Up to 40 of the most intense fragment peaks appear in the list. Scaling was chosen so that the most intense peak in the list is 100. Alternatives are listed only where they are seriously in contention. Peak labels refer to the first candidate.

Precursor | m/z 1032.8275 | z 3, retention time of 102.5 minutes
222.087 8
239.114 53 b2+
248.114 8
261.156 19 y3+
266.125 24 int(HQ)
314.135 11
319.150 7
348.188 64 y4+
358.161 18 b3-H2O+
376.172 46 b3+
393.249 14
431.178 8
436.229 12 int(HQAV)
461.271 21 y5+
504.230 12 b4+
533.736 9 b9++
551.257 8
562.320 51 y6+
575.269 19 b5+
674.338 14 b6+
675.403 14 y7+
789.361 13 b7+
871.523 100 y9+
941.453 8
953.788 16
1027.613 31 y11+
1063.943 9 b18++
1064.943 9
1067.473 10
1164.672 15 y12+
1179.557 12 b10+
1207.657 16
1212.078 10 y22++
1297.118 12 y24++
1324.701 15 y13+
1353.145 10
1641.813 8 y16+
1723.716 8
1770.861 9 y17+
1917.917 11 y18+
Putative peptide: THHQAVDYNIFEGMEC(+57.02)HGVPVITISGGK (confident, 99%)
PTMs: carbamidomethylation on C16
Theoretical neutral mass: 3095.4593 Da
Mass error: +0.4 ppm
Bond coverage: 20 of 27
Stretches of unproven order: T1-H2, Y8-N9, G13-E15, P20-V21, G26-K28

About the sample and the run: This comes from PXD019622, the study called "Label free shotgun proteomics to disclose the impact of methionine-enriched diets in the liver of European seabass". Organism of origin: Dicentrarchus labrax. Sample details: material: liver; time: 85 days of feeding. Digestion of the proteins employed trypsin. Spectra from Q Exactive.